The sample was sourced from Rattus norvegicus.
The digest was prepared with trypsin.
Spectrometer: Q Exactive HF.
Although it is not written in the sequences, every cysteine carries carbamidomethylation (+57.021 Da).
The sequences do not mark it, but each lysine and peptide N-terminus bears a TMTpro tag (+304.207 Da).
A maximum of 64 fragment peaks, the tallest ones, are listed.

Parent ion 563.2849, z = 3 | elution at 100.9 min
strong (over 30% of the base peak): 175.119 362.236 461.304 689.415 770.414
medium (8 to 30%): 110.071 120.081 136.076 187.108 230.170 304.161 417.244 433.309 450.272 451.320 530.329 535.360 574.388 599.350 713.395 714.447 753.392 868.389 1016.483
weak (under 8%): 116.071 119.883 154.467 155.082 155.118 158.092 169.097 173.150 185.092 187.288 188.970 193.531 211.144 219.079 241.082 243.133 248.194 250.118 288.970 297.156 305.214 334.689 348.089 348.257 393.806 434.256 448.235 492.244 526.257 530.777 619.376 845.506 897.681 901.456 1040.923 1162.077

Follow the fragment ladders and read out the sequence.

Precursor record: m/z 563.2849 | charge 3+ | neutral mass 1686.833 Da.

The y ladder begins at 19.018 (water plus a proton) and is read from the C-terminus:
y1 175.119: +156.101 = R
y2 304.161: +129.042 = E
y3 417.244: +113.083 = L/I
y4 530.329: +113.085 = L/I
y(n) 868.389: +338.060 = an unresolved gap
Step from the final y ion to the whole peptide (MH+): 819.45 = an unresolved gap

b ladder (N-terminus first), start = proton (1.007):
b1 362.236: +361.229 = G with the terminal +304.21
b2 461.304: +99.068 = V
b3 574.388: +113.084 = L/I
b4 689.415: +115.027 = D

Between the cleavages of b 689.415 and y 868.389, by the precursor mass: 131.04 = M

These steps get as far as GVLDM[338.060 Da]LLER, leaving the gaps open. Each L may be isoleucine.

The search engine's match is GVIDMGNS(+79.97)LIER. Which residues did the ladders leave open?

338.060 Da is GNS(+79.97), whose residues add up to 338.063.
Peptide mass: 1686.834 Da (calculated).

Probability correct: 99%
Peak assignments: 175.119 (y1) | 304.161 (y2) | 417.244 (y3) | 530.329 (y4) | 868.389 (y7) | 362.236 (b1) | 461.304 (b2) | 574.388 (b3) | 689.415 (b4) | 158.092 (y1-NH3) | 599.350 (y5-H3PO4) | 713.395 (y6-H3PO4) | 770.414 (y7-H3PO4) | 901.456 (y8-H3PO4) | 1016.483 (y9-H3PO4) | 433.309 (a2) | 243.133 (int IE) | 305.214 (intact tag)